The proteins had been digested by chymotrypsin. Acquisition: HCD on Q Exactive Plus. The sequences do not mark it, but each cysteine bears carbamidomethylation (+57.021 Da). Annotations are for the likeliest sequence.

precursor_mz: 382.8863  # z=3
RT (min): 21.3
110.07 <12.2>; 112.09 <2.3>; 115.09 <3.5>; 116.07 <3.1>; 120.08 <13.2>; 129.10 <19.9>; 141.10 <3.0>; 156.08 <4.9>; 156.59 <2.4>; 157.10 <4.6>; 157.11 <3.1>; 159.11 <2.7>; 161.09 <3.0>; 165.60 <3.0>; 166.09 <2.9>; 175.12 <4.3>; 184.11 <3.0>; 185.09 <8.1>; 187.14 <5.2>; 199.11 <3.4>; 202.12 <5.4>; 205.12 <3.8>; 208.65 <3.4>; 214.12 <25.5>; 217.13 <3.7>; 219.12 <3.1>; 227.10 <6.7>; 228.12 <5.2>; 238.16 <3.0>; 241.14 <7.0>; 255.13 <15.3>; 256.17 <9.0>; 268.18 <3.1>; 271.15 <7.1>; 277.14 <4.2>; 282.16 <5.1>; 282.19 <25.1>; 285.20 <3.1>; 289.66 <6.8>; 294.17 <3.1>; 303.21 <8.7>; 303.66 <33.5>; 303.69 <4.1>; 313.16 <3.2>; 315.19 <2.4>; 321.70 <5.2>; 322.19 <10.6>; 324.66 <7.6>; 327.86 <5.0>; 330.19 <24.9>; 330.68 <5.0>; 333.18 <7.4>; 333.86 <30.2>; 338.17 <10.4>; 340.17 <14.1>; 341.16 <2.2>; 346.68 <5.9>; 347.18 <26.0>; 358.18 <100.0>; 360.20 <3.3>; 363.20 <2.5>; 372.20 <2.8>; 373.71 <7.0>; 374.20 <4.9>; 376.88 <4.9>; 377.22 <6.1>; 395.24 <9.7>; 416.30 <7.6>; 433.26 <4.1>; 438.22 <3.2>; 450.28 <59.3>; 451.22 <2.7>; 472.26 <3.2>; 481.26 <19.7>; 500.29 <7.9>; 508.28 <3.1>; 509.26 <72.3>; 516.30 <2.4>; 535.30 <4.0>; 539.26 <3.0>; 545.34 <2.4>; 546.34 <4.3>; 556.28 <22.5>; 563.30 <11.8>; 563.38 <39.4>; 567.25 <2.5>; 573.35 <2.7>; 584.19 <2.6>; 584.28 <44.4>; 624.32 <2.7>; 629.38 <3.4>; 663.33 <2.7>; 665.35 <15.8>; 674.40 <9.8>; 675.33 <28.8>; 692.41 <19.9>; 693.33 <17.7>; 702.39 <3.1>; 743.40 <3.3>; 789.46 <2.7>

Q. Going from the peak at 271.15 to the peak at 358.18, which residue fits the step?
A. A difference of 87.03 is observed; it matches serine (S), residue mass 87.03.

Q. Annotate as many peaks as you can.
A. 166.09 [y1] | 322.19 [y2] | 450.28 [y3] | 282.19 [y4(2+)] | 692.41 [y5] | 789.46 [y6] | 395.24 [y6(2+)] | 271.15 [b3] | 358.18 [b4] | 228.12 [b5(2+)] | 584.28 [b6] | 433.26 [y3-NH3] | 217.13 [y3-NH3(2+)] | 546.34 [y4-NH3] | 674.40 [y5-H2O] | 340.17 [b4-H2O] | 341.16 [b4-NH3] | 219.12 [b5-H2O(2+)] | 567.25 [b6-NH3] | 330.19 [a4] | 556.28 [a6] | 376.88 [precursor-H2O(3+)] | 112.09 [R-NH3 immonium] | 120.08 [F immonium]

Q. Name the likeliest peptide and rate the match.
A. RGGSPEIKRF - probable

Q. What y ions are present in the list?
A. y1, y2, y3, y4, y5 and y6.